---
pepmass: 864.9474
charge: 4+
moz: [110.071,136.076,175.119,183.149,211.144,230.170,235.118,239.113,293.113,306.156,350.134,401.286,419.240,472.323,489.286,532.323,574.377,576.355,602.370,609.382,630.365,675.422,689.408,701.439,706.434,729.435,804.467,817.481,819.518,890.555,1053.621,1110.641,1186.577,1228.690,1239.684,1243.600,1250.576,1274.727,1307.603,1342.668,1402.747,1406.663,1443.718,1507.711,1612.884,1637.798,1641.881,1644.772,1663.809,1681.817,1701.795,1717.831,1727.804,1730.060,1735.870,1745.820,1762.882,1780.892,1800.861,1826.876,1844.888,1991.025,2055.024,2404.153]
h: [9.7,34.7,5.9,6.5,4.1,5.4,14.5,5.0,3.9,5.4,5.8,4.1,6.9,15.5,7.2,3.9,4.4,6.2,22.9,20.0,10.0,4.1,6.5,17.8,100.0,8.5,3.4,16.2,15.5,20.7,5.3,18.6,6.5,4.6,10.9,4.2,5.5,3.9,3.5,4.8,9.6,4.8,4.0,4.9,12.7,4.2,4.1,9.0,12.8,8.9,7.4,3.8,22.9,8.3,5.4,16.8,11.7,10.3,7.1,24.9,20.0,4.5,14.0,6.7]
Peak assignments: 175.119 (y1 +R) | 401.286 (y3 +IL) | 472.323 (y4 +A) | 609.382 (y5 +H) | 706.434 (y6 +P) | 819.518 (y7 +L) | 890.555 (y8 +A) | 1053.621 (y9 +Y) | 1110.641 (y10 +G) | 1239.684 (y11 +E) | 1402.747 (y12 +Y) | 1612.884 (y14 +PI) | 489.286 (b3 +[TMT6plex]-TTG) | 602.370 (b4 +I) | 701.439 (b5 +V) | 1250.576 (b10) | 1307.603 (b11 +G) | 1406.663 (b12 +V) | 1507.711 (b13 +T) | 1644.772 (b14 +H) | 1745.820 (b15 +T) | 1844.888 (b16 +V) | 2055.024 (b18 +PI) | 2404.153 (b21 +YEG) | 689.408 (y6-NH3) | 1186.577 (b10-CH4SO) | 1243.600 (b11-CH4SO) | 1342.668 (b12-CH4SO) | 1443.718 (b13-CH4SO) | 1681.817 (b15-CH4SO) | 1727.804 (b15-H2O) | 1780.892 (b16-CH4SO) | 1826.876 (b16-H2O) | 1991.025 (b18-CH4SO) | 574.377 (a4) | 1717.831 (a15) | 183.149 (internal PI-CO) | 211.144 (internal PI) | 235.118 (internal PH) | 239.113 (internal TH) | 293.113 (internal YE) | 306.156 (internal PHA) | 350.134 (internal YEG) | 419.240 (internal ALPH) | 532.323 (internal PHAIL) | 110.071 (immonium H) | 136.076 (immonium Y) | 230.170 (intact tag)
Interpretation: [TMT6plex]-TTGIVM[Oxidation]DS[Formyl]GDGVTHTVPIYEGYALPHAILR
Probability: 80%
Other possibilities: none of these (20%)
Measured neutral mass: 3455.760 Da

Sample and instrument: Taxonomy: Homo sapiens. Sample details: strain: hiPSC-derived retinal pigment epithelium (from IMR-90 fibroblast iPSCs); material: cells. Enzyme used for proteolysis: trypsin. Instrument used: Q Exactive. The software merged each recognised isotope cluster into one peak at charge 1.